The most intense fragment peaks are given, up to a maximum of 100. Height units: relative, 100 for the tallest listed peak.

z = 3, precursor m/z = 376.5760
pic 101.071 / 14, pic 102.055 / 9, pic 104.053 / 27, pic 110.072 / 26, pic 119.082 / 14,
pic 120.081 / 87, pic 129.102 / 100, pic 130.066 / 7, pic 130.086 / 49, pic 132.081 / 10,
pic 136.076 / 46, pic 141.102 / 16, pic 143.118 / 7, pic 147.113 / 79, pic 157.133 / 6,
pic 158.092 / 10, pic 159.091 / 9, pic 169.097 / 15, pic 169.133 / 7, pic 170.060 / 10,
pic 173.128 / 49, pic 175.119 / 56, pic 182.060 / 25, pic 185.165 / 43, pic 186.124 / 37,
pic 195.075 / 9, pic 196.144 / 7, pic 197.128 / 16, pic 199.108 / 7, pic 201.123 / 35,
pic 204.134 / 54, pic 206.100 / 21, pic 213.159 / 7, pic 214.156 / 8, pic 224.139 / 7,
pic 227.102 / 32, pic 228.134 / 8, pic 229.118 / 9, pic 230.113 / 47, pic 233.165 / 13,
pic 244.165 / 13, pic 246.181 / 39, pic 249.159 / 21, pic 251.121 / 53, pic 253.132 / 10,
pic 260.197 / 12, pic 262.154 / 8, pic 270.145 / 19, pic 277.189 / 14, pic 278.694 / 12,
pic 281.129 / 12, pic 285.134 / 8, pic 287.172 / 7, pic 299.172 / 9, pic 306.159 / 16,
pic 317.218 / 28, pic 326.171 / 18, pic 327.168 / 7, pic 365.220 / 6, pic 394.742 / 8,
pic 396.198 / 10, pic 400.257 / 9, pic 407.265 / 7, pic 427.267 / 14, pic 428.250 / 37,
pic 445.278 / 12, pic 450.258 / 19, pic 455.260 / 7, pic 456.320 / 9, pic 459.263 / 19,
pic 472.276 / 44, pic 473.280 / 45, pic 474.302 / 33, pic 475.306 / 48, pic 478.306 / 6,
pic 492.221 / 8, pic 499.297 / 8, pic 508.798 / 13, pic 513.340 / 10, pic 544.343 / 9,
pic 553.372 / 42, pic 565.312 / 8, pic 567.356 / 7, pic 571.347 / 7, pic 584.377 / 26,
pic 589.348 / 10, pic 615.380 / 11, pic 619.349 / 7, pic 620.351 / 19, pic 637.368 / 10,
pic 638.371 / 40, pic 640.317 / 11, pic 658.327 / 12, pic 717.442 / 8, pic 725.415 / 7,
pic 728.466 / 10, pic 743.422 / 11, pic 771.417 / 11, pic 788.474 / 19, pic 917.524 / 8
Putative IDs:
  LTK[Carbamidomethyl]LAVQIGK	likely
  [Carbamidomethyl]-LTKLAVQIGK	unlikely
Same sequence; the site is what is uncertain.
Matched peaks for the leading candidate: Q immonium 101.071, y1-H2O 129.102, y1-NH3 130.086, y1 147.113, y2-H2O 186.124, b2-H2O 197.128, y2 204.134, y3 317.218, b3 400.257, y4-H2O 427.267, y4-NH3 428.250, y4 445.278, b4 513.340, y5 544.343, b5-NH3 567.356, b5 584.377, y6 615.380, y7 728.466

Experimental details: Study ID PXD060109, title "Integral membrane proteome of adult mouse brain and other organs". The sample was prepared from Mus musculus. Label-free quantitative proteomics of integral membrane fractions from brain and other organs of adult wild-type mice, used to compare the abundance of calcium transport systems (PMCA, NCX, SERCA) across tissues. There is one run per tissue. The sample: genotype: wild type; material: forebrain; extract: integral membrane fraction (carbonate-extracted); time: adult. The protease here was trypsin.